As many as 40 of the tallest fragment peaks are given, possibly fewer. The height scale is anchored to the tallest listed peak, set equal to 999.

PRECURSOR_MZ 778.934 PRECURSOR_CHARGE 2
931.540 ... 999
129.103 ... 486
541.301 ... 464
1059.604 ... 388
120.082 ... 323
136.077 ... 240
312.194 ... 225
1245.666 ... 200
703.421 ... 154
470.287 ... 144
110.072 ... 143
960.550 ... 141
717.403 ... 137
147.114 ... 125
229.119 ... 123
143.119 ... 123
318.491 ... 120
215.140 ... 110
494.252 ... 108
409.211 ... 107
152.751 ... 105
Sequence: TPLWQPGTLLAGFR
Certainty: toss-up, 60%
Neutral mass: 1555.853 Da
What each peak is: [(931.540, "y9"), (1059.604, "y10"), (1245.666, "y11"), (312.194, "b3"), (215.140, "TL internal"), (120.082, "immonium F")]

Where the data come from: In terms of species, the sample is from Acididesulfobacillus acetoxydans. Experimental condition: strain: DSM 29876; material: cells; medium: anoxic basal medium with glycerol and yeast extract; time: mid-exponential phase; treatment: nitrate as electron acceptor (20 mM nitrate). Proteins were cut into peptides with trypsin. MS/MS on Orbitrap Exploris 480, fragmentation by HCD.